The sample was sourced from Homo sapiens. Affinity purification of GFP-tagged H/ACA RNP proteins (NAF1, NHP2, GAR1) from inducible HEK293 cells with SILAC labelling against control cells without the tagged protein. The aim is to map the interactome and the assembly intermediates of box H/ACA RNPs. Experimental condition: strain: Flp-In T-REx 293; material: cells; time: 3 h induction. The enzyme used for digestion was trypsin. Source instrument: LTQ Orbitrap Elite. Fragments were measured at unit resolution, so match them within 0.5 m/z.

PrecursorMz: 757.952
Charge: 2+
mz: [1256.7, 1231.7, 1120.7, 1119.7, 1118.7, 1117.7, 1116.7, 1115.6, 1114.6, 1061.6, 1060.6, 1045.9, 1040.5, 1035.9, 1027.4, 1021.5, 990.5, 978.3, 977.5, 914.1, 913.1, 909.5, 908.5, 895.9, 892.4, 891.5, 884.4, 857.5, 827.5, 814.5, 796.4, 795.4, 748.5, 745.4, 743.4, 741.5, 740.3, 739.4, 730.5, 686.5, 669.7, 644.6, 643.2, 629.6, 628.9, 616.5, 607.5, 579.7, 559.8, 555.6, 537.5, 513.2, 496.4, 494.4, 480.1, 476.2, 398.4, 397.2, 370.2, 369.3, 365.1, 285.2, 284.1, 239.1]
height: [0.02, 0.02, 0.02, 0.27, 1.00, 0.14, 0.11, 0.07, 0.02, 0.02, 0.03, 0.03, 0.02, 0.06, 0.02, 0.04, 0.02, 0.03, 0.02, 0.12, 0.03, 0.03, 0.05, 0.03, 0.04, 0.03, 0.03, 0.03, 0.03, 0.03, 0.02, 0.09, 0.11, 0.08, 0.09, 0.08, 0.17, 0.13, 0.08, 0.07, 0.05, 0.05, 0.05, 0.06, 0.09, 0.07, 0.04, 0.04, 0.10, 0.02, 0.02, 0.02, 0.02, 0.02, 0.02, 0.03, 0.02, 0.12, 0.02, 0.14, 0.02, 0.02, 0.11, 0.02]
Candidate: LGLIPLISDDIVDK[Label:2H(4)]
Estimated probability: 0.85
Could also be: nothing close
Elemental formula: C69H115[2H]4N15O22
Explained intensity: 48%
Cleavages seen: 6 of 13
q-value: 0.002
From protein: DNA-directed RNA polymerase II subunit RPB3 (POLR2C, P19387)
Location: 68-81
Organism: Homo sapiens
Precursor neutral mass: 1513.889 Da
Stretches of unproven order: L1-L3, S8-I11, V12-K14
Labelled peaks: 284.1 b3 | 365.1 y3 | 369.3 a4 | 397.2 b4 | 476.2 b5-18 | 559.8 y10^2 | 607.5 b6 | 616.5 y11^2 | 795.4 y7 | 796.4 y7 13C | 891.5 y8-17 | 908.5 y8 | 909.5 y8 13C | 1021.5 y9 | 1118.7 y10 | 1119.7 y10 13C